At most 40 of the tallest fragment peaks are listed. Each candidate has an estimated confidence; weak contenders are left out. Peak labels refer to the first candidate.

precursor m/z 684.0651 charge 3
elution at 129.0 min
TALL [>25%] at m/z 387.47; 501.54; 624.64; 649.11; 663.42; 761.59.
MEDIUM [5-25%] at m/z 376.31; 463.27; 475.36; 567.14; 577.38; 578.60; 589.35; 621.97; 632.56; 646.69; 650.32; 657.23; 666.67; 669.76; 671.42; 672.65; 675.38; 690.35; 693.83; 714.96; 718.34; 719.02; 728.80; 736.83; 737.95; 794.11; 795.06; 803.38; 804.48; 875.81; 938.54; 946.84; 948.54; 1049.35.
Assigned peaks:
376.31 y1
387.47 b3²⁺
463.27 y2
501.54 b5²⁺
567.14 b6²⁺
577.38 y3
624.64 b7²⁺
690.35 y4
803.38 y5
Peptide candidates:
#1 [+229.1629]-K[+229.1629]ADLDMDLLNSK[+229.1629] (very strong)
Molecular formula: C81[13C]12H159N18[15N]3O27S
Monoisotopic mass: 2049.1749 Da
Explained intensity: 37%
Cleavages seen: 8 of 11
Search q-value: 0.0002
Protein match: Chromodomain-helicase-DNA-binding protein 8 (CHD8, Q9HCK8)
Species: Homo sapiens
Precursor neutral mass: 2049.173 Da
Stretches of unproven order: K1-D3, L4-D5

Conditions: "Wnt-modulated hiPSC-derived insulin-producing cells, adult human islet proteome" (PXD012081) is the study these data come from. This one is from Homo sapiens. Cleaved with trypsin. Measured on Orbitrap Fusion (CID). Low-resolution MS/MS; allow 0.5 m/z on fragment masses.